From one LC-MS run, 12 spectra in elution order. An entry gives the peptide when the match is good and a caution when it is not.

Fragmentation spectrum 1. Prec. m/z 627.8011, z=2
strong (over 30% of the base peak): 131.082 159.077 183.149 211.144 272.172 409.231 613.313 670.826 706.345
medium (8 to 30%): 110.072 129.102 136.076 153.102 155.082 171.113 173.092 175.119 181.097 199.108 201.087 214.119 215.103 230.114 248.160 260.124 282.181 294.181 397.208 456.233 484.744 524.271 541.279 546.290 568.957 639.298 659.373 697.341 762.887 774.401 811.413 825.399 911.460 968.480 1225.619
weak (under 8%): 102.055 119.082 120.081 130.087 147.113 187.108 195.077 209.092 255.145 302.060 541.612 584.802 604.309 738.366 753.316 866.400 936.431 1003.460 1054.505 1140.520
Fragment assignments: 147.113 [y1]; 248.160 [y2]; 524.271 [y4]; 639.298 [y5]; 738.366 [y6]; 825.399 [y7]; 1054.505 [y9]; 201.087 [b2]; 129.102 [y1-H2O]; 130.087 [y1-NH3]; 936.431 [y8-NH3]; 173.092 [a2]; 102.055 [imm. E]; 120.081 [imm. F]
Interpretation: AETQSVDFQ[Deamidated]TK, 85%; alternatively other, 15%
Chemical formula: C53H83N13O22; Cleavages seen: 7 of 10; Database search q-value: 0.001; Observed mass: 1253.588 Da

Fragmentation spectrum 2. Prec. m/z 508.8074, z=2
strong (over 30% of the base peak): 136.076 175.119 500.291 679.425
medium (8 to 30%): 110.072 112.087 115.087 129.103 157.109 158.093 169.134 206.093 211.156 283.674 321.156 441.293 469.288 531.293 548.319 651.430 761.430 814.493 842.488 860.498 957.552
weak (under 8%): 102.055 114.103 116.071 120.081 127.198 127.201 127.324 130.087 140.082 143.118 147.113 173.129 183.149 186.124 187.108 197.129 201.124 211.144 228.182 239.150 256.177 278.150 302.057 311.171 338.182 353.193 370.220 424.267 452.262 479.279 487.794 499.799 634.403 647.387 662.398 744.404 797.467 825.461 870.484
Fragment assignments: 175.119 [y1]; 338.182 [y2]; 548.319 [y4]; 647.387 [y5]; 761.430 [y6]; 860.498 [y7]; 256.177 [b2]; 370.220 [b3]; 469.288 [b4]; 283.674 [b5^2]; 679.425 [b6]; 842.488 [b7]; 157.109 [y1-H2O]; 158.093 [y1-NH3]; 321.156 [y2-NH3]; 531.293 [y4-NH3]; 744.404 [y6-NH3]; 239.150 [b2-NH3]; 353.193 [b3-NH3]; 452.262 [b4-NH3]; 662.398 [b6-NH3]; 825.461 [b7-NH3]; 228.182 [a2]; 441.293 [a4]; 651.430 [a6]; 814.493 [a7]; 499.799 [precursor-H2O^2]; 500.291 [precursor-NH3^2]; 169.134 [VP-CO internal]; 183.149 [PL-CO internal]; 197.129 [VP internal]; 211.144 [PL internal]; 311.171 [NVP internal]; 112.087 [imm. R-NH3]; 136.076 [imm. Y]
Interpretation: RVNVPLYR, 99%
Chemical formula: C46H77N15O11; Cleavages seen: 7 of 7; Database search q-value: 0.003; Observed mass: 1015.600 Da; Termini: one end was not made by the enzyme

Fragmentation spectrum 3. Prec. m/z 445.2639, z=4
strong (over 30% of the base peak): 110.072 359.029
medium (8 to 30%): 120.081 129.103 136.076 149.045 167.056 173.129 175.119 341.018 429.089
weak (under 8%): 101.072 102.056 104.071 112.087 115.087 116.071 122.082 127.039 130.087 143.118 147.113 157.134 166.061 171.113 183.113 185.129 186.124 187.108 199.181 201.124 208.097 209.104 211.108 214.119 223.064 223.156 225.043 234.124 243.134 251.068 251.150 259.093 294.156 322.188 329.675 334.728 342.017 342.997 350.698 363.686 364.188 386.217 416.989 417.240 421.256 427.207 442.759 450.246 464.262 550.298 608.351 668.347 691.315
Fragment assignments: 147.113 [y1]; 668.347 [y5]; 608.351 [y10^2]; 416.989 [y14^4]; 251.150 [b2]; 464.262 [b4]; 350.698 [b6^2]; 386.217 [b7^2]; 442.759 [b8^2]; 129.103 [y1-H2O]; 130.087 [y1-NH3]; 223.156 [a2]; 101.072 [imm. Q]; 110.072 [imm. H]; 417.240 [y14^4+i]
Interpretation: IHNVVHAIILHQQQK, 90%
Chemical formula: C80H132N26O20; Cleavages seen: 9 of 14; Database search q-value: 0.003; Observed mass: 1777.026 Da; Termini: one end was not made by the enzyme

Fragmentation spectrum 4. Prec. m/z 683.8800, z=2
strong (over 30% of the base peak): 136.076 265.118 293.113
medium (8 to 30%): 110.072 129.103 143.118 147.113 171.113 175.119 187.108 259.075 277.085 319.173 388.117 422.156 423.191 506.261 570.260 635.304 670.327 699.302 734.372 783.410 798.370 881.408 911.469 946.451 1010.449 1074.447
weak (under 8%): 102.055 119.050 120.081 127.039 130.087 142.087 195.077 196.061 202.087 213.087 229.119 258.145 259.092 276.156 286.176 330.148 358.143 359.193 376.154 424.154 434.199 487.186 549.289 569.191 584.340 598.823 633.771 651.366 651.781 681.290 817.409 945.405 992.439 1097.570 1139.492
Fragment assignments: 175.119 [y1]; 319.173 [y3]; 434.199 [y4]; 670.327 [y6]; 783.410 [y7]; 911.469 [y8]; 1097.570 [y9]; 549.289 [y9^2]; 598.823 [y10^2]; 171.113 [b2]; 584.340 [b5]; 143.118 [a2]; 110.072 [imm. H]
Interpretation: GIVK[Carboxymethyl]QIVHDSGR, 75%; alternatively other, 25%
Observed mass: 1365.745 Da

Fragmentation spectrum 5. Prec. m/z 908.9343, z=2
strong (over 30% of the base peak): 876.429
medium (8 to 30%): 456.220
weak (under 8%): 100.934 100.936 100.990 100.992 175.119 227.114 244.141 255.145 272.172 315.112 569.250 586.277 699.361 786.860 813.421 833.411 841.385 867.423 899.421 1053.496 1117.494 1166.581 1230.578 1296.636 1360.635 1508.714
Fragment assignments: 175.119 [y1]; 272.172 [y2]; 586.277 [y5]; 699.361 [y6]; 1360.635 [y12]; 786.860 [y14^2]; 244.141 [b2]; 456.220 [b4]; 1117.494 [b10]; 1230.578 [b11]; 255.145 [y2-NH3]; 569.250 [y5-NH3]; 1296.636 [y12-CH4SO]; 1508.714 [y14-CH4SO]; 227.114 [b2-NH3]; 1053.496 [b10-CH4SO]; 1166.581 [b11-CH4SO]; 876.429 [precursor-CH4SO^2]; 899.421 [precursor-H2O^2]; 315.112 [PGC[Carbamidomethyl] internal]
Interpretation: SRPDQSGLM[Oxidation]ELPGC[Carbamidomethyl]PR picked at isotope +1, 90%
Chemical formula: C73H122N24O26S2; Cleavages seen: 6 of 15; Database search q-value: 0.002; Observed mass: 1815.854 Da (M+1 peak)

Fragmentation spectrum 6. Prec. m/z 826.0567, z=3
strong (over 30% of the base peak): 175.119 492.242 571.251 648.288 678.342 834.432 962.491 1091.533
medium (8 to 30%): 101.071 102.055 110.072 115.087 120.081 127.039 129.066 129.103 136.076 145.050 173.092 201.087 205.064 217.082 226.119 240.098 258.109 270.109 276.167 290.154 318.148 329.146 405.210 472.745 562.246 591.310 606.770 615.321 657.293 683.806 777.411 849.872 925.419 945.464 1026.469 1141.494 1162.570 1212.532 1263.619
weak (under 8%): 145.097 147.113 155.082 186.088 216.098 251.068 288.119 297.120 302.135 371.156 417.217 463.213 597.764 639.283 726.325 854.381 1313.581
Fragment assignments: 175.119 [y1]; 276.167 [y2]; 405.210 [y3]; 492.242 [y4]; 591.310 [y5]; 678.342 [y6]; 777.411 [y7]; 834.432 [y8]; 962.491 [y9]; 1091.533 [y10]; 1162.570 [y11]; 1263.619 [y12]; 205.064 [b2]; 318.148 [b3]; 417.217 [b4]; 726.325 [b7]; 854.381 [b8]; 925.419 [b9]; 463.213 [b9^2]; 1026.469 [b10]; 1141.494 [b11]; 571.251 [b11^2]; 1212.532 [b12]; 606.770 [b12^2]; 1313.581 [b13]; 657.293 [b13^2]; 849.872 [b17^2]; 945.464 [y9-NH3]; 472.745 [y9-H2O^2]; 562.246 [b11-H2O^2]; 597.764 [b12-H2O^2]; 648.288 [b13-H2O^2]; 683.806 [b14-H2O^2]; 290.154 [a3]; 145.097 [AT-CO internal]; 155.082 [AT-H2O internal]; 173.092 [AT internal]; 186.088 [QG internal]; 201.087 [AE internal]; 217.082 [TD internal]; 240.098 [EQ-H2O internal]; 258.109 [EQ internal]; 270.109 [ATD-H2O internal]; 288.119 [ATD internal]; 302.135 [TAE internal]; 329.146 [AEQ internal]; 101.071 [imm. Q]; 102.055 [imm. E]; 110.072 [imm. H]
Interpretation: M[Oxidation]GLVGHDQATDATAEQGVSVSETR picked at isotope +1, 99%
Chemical formula: C99H163N31O41S; Cleavages seen: 20 of 23; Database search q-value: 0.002; From protein: SMP domain-containing protein (LOC123095197, A0A3B6IX62); Protein's organism: Triticum aestivum; Observed mass: 2475.148 Da (M+1 peak)

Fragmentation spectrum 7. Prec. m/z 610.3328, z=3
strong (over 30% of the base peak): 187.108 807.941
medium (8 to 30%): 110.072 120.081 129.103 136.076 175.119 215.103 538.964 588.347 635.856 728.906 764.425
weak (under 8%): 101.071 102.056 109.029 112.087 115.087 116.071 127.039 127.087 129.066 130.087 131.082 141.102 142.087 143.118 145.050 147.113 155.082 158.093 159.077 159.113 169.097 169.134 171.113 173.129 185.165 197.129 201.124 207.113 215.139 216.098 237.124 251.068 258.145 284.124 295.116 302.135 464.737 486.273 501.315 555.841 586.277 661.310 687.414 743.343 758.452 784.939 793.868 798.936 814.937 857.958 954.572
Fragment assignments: 175.119 [y1]; 501.315 [y4]; 588.347 [y5]; 687.414 [y6]; 758.452 [y7]; 954.572 [y9]; 555.841 [y10^2]; 635.856 [y11^2]; 728.906 [y12^2]; 764.425 [y13^2]; 807.941 [y14^2]; 538.964 [y14^3]; 215.103 [b2]; 302.135 [b3]; 158.093 [y1-NH3]; 798.936 [y14-H2O^2]; 284.124 [b3-H2O]; 187.108 [a2]; 131.082 [SA-CO internal]; 143.118 [VA-CO internal]; 159.077 [SA internal]; 169.134 [PV-CO internal]; 171.113 [VA internal]; 197.129 [PV internal]; 216.098 [SQ internal]; 258.145 [AK[Carboxymethyl] internal]; 101.071 [imm. Q]; 112.087 [imm. R-NH3]
Interpretation: DVSAK[Carboxymethyl]C[Carbamidomethyl]RPVAVSQVVR, 75%; alternatively other, 25%
Observed mass: 1827.977 Da

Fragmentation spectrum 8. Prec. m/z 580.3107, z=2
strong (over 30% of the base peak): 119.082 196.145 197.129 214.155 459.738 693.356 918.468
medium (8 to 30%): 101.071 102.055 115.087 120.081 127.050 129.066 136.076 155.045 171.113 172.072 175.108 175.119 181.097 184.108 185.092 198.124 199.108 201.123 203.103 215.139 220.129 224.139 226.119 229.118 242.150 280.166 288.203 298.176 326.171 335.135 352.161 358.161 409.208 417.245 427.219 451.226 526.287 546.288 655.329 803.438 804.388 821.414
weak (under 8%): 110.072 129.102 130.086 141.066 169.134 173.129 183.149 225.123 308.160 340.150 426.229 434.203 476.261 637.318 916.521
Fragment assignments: 175.119 [y1]; 288.203 [y2]; 417.245 [y3]; 546.288 [y4]; 693.356 [y5]; 821.414 [y6]; 918.468 [y7]; 459.738 [y7^2]; 242.150 [b2]; 804.388 [y6-NH3]; 451.226 [y7-NH3^2]; 224.139 [b2-H2O]; 225.123 [b2-NH3]; 101.071 [a1]; 214.155 [a2]; 102.055 [imm. E]; 120.081 [imm. F]
Interpretation: QLPQFEEIR, 99%
Chemical formula: C52H82N14O16; Cleavages seen: 7 of 8; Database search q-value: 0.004; Observed mass: 1158.607 Da; Termini: one end was not made by the enzyme

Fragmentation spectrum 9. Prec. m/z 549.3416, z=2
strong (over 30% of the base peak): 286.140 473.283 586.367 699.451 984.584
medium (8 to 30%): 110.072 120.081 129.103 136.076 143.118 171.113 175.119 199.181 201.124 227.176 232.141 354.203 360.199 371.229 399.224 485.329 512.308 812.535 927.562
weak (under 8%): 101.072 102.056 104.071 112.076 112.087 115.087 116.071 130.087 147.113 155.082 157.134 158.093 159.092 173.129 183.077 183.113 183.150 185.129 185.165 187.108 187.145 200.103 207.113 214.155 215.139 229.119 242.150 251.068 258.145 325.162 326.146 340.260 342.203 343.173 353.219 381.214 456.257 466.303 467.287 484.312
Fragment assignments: 175.119 [y1]; 232.141 [y2]; 360.199 [y3]; 473.283 [y4]; 586.367 [y5]; 699.451 [y6]; 812.535 [y7]; 927.562 [y8]; 984.584 [y9]; 171.113 [b2]; 286.140 [b3]; 399.224 [b4]; 512.308 [b5]; 158.093 [y1-NH3]; 343.173 [y3-NH3]; 456.257 [y4-NH3]; 381.214 [b4-H2O]; 143.118 [a2]; 258.145 [a3]; 371.229 [a4]; 484.312 [a5]; 199.181 [IL-CO internal]; 201.124 [DI-CO internal]; 214.155 [LQ-CO internal]; 227.176 [IL internal]; 229.119 [DI internal]; 242.150 [LQ internal]; 340.260 [ILL internal]; 342.203 [DIL internal]; 101.072 [imm. Q]; 112.087 [imm. R-NH3]
Interpretation: IGDILLLQGR, 99%
Chemical formula: C49H88N14O14; Cleavages seen: 9 of 9; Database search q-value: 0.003; From protein: Predicted protein (F2DTW2); Protein's organism: Hordeum vulgare; Observed mass: 1096.669 Da

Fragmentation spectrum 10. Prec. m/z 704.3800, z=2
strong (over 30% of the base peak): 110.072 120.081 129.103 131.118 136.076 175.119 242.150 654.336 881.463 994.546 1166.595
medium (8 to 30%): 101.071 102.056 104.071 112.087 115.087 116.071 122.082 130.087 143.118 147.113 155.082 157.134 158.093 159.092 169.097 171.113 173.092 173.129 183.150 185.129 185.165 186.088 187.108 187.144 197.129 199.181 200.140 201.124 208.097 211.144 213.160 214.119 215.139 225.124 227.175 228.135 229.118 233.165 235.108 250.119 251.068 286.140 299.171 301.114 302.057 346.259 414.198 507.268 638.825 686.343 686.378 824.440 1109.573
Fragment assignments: 175.119 [y1]; 507.268 [y4]; 654.336 [y5]; 824.440 [y7]; 881.463 [y8]; 994.546 [y9]; 1109.573 [y10]; 1166.595 [y11]; 242.150 [b2]; 299.171 [b3]; 414.198 [b4]; 158.093 [y1-NH3]; 638.825 [y12-H2O^2]; 225.124 [b2-NH3]; 228.135 [LGG internal]; 286.140 [GDL internal]; 301.114 [QGD internal]; 101.071 [imm. Q]; 112.087 [imm. R-NH3]; 120.081 [imm. F]
Interpretation: IQGDLGGIFGFQR, 50%; alternatively IQGDIGGIFGFQR, 50%
These differ only by I and L, which have the same mass.
Observed mass: 1406.745 Da

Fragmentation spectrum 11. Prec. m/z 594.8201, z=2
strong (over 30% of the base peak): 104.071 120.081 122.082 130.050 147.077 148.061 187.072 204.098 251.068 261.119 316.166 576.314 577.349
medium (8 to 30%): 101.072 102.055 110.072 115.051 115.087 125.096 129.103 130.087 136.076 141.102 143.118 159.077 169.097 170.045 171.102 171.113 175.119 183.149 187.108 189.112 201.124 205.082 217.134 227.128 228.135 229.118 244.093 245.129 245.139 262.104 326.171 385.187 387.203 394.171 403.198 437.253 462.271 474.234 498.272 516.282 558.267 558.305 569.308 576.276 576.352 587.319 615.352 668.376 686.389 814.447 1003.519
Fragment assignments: 148.061 [y1]; 205.082 [y2]; 262.104 [y3]; 169.097 [b2]; 316.166 [b3]; 387.203 [b4]; 474.234 [b5]; 587.319 [b6]; 686.389 [b7]; 814.447 [b9]; 130.050 [y1-H2O]; 187.072 [y2-H2O]; 244.093 [y3-H2O]; 1003.519 [y11-NH3]; 569.308 [b6-H2O]; 668.376 [b7-H2O]; 141.102 [a2]; 228.135 [VAG internal]; 403.198 [PFAS internal]; 516.282 [PFASI internal]; 615.352 [PFASIV internal]; 120.081 [imm. F]
Interpretation: APFASIVAGIGGQ[Deamidated], 98%
Chemical formula: C54H85N13O17; Cleavages seen: 10 of 12; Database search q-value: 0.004; Observed mass: 1187.626 Da

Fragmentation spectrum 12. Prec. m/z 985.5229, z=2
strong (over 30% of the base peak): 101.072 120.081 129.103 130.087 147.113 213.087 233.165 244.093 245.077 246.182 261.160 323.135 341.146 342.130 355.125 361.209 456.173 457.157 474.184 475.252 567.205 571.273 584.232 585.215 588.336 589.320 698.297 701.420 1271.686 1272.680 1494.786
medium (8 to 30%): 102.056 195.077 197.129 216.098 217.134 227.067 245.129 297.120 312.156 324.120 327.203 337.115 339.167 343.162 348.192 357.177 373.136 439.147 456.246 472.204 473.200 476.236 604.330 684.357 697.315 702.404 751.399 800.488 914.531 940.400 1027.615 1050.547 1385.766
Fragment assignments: 147.113 [y1]; 604.330 [y6]; 751.399 [y7]; 1050.547 [y10]; 1494.786 [y14]; 261.160 [b2]; 348.192 [b3]; 129.103 [y1-H2O]; 130.087 [y1-NH3]; 233.165 [a2]; 101.072 [imm. Q]; 102.056 [imm. E]; 120.081 [imm. F]
Interpretation: FLSQPFTVAQ[Deamidated]VFTGIEGK, 80%; alternatively other, 20%
Observed mass: 1969.031 Da

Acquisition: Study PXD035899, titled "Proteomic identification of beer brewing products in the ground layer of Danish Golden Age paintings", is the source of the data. Experimental condition: material: painting ground layer (canvas). The protease here was trypsin. Acquisition: HCD on Q Exactive HF.